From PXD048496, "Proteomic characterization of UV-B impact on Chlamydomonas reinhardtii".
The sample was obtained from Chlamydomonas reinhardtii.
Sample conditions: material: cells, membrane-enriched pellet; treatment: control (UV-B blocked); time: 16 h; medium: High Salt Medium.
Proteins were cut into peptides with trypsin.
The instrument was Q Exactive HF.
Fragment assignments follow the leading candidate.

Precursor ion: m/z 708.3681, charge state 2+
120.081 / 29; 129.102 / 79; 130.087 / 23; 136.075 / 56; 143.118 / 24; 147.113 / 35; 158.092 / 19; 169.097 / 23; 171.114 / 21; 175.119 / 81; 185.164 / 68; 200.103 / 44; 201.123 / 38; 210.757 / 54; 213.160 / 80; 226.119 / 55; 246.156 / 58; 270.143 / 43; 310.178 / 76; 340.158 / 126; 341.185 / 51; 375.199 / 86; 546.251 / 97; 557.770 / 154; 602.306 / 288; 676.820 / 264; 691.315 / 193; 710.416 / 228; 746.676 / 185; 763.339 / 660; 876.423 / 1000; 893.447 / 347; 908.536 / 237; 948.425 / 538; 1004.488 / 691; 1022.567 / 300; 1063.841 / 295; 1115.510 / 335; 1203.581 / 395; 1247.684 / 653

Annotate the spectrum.
175.12 [y1], 246.16 [y2], 375.20 [y3], 763.34 [y6], 876.42 [y7], 1004.49 [y8], 1203.58 [y10], 213.16 [b2], 158.09 [y1-NH3], 1115.51 [y9-NH3], 557.77 [y9-H2O^2], 185.16 [a2], 200.10 [int AQ]

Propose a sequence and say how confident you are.
VLAQQLC(cam)VEEAR
Estimated confidence: 99%